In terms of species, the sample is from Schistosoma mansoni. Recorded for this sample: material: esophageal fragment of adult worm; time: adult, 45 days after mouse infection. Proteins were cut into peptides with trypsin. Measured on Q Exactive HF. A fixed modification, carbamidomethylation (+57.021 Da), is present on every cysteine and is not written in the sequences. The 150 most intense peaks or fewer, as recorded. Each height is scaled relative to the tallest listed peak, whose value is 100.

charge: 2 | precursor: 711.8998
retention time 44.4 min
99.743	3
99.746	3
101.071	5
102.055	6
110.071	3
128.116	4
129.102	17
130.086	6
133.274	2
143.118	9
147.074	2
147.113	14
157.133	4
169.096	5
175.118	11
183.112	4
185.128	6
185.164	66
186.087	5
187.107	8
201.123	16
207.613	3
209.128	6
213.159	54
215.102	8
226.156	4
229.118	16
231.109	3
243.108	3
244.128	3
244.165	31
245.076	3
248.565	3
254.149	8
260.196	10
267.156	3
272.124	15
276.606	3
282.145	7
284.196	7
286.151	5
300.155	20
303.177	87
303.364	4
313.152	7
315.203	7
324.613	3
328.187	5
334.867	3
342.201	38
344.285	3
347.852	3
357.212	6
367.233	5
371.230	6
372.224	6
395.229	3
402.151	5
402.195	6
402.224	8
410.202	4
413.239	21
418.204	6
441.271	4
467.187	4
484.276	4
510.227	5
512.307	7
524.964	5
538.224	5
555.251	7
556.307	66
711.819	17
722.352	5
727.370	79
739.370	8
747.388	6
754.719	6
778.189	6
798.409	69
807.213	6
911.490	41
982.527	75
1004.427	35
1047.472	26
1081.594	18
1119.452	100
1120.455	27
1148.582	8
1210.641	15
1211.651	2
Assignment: LVEVALAGNPSGAPK
How sure: high, 99%
Lower-ranked matches: none
Modified residues: none; Elemental formula: C63H107N17O20; Monoisotopic mass: 1421.7878 Da; Intensity explained: 57%; Bond coverage: 11 of 14; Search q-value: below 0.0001; Organism: Schistosoma mansoni; Measured neutral mass: 1421.785 Da; Residues the ladder does not order: L1-V2, G8-N9, P10-S11
Fragment ions: 102.06 (E immonium) | 129.10 (y1-H2O) | 130.09 (y1-NH3) | 147.11 (y1) | 157.13 (internal AL-CO) | 169.10 (internal AP) | 185.13 (internal AL) | 185.16 (a2) | 201.12 (internal VE-CO) | 213.16 (b2) | 226.16 (y2-H2O) | 229.12 (internal VE) | 243.11 (internal AGN) | 244.17 (y2) | 282.15 (internal EVA-H2O) | 284.20 (internal VAL) | 300.16 (internal EVA) | 313.15 (internal PSGA) | 315.20 (y3) | 328.19 (internal VEV) | 342.20 (b3) | 372.22 (y4) | 410.20 (internal PSGAP) | 413.24 (internal EVAL) | 441.27 (b4) | 512.31 (b5) | 556.31 (y6) | 727.37 (y8) | 798.41 (y9) | 911.49 (y10) | 982.53 (y11) | 1081.59 (y12) | 1210.64 (y13) | 1211.65 (y13 iso1)